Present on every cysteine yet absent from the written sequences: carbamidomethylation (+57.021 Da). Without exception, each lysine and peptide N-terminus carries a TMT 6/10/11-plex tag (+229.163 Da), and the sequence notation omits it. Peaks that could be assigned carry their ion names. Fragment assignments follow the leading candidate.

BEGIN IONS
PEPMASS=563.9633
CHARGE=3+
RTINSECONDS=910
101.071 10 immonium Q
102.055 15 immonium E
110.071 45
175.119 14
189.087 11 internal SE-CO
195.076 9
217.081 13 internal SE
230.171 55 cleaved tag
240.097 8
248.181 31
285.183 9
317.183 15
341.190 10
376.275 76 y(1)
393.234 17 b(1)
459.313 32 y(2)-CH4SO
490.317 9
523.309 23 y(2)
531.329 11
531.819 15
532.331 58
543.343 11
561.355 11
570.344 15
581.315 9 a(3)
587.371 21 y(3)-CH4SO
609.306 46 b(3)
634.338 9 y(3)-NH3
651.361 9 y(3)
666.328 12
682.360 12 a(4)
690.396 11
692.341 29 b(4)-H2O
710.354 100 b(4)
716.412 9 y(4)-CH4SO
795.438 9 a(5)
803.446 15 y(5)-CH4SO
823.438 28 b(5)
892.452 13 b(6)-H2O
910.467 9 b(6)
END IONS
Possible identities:
1. YSETISEQM[+15.9949]K	99%
Modified residues: oxidation on M9 | Theoretical neutral mass: 1688.8697 Da | Precursor error: -1.0 ppm | Cleavages seen: 8 of 9 | Source protein: Calpain 6 (CAPN6, A0A8V0YSC4) | Residues: 204-213 | Stretches of unproven order: S2-E3

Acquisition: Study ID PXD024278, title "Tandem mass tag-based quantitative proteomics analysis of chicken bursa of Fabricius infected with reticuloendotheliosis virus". The analysed material came from Gallus gallus. Recorded for this sample: strain: specific-pathogen-free chicken; material: bursa of Fabricius; fraction: 8. Digestion: trypsin. The spectra come from Q Exactive Plus, and fragmentation was by HCD.